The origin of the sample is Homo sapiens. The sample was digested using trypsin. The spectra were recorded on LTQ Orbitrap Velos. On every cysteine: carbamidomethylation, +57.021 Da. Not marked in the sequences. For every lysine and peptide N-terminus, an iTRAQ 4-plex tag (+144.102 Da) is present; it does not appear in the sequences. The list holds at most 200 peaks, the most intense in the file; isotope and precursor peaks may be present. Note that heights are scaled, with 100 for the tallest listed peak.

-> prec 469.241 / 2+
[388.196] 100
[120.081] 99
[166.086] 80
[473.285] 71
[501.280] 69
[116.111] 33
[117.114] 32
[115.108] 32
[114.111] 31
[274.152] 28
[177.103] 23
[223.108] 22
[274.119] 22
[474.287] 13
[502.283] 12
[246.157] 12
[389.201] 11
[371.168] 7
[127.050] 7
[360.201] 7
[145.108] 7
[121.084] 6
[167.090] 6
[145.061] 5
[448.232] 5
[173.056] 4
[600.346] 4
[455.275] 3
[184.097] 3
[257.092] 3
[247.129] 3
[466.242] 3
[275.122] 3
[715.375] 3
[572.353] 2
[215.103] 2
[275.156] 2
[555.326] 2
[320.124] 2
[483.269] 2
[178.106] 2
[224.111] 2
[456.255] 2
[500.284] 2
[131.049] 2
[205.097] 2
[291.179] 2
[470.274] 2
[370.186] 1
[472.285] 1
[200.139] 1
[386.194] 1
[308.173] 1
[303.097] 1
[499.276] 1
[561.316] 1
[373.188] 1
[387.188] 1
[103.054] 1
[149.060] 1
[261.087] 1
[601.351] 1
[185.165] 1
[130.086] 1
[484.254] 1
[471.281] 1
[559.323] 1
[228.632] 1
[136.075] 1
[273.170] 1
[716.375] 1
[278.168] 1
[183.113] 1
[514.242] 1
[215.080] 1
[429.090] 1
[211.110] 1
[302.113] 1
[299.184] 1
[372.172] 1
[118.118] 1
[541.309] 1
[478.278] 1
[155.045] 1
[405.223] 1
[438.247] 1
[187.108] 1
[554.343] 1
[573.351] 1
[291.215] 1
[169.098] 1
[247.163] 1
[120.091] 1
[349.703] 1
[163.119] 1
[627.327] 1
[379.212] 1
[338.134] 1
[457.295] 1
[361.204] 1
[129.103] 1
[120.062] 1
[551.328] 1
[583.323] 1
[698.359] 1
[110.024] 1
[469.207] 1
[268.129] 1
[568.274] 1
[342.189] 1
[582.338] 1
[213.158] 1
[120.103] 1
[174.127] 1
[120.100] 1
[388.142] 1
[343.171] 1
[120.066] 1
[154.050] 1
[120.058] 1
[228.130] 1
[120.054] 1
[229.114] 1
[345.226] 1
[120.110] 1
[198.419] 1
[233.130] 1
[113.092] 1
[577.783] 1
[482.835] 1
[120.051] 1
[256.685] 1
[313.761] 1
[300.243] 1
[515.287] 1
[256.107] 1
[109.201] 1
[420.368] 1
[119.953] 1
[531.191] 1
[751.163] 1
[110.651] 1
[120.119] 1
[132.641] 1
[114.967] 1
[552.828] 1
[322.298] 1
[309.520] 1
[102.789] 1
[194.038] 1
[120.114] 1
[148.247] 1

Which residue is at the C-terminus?
The residue is phenylalanine (F).

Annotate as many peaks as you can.
166.09 -> y1 | 223.11 -> y2 | 338.13 -> y3 | 274.15 -> b1 | 388.20 -> b2 | 501.28 -> b3 | 600.35 -> b4 | 715.38 -> b5 | 205.10 -> y2-18 | 320.12 -> y3-18 | 370.19 -> b2-18 | 371.17 -> b2-17 | 483.27 -> b3-18 | 484.25 -> b3-17 | 582.34 -> b4-18 | 583.32 -> b4-17 | 246.16 -> a1 | 360.20 -> a2 | 473.29 -> a3 | 572.35 -> a4 | 145.06 -> int DG-28 | 173.06 -> int DG | 185.17 -> int LV-28 | 187.11 -> int VD-28 | 213.16 -> int LV | 215.10 -> int VD | 120.08 -> imm. F | 145.11 -> cleaved tag | 114.11 -> reporter ion | 115.11 -> reporter ion | 116.11 -> reporter ion | 117.11 -> reporter ion | 118.12 -> reporter ion isotope | 167.09 -> y1 isotope | 224.11 -> y2 isotope | 247.16 -> a1 isotope | 275.16 -> b1 isotope | 361.20 -> a2 isotope | 372.17 -> b2-17 isotope | 389.20 -> b2 isotope | 474.29 -> a3 isotope | 502.28 -> b3 isotope | 573.35 -> a4 isotope | 601.35 -> b4 isotope | 716.38 -> b5 isotope

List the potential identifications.
ENLVDGF 99%

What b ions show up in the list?
b1, b2, b3, b4 and b5.

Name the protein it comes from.
Negative elongation factor E (NELFE, P18615), residues 374 to 380.

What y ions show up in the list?
y1, y2 and y3.

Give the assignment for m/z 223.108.
m/z 223.108 is y2: the last 2 residues (GF), charge 1+.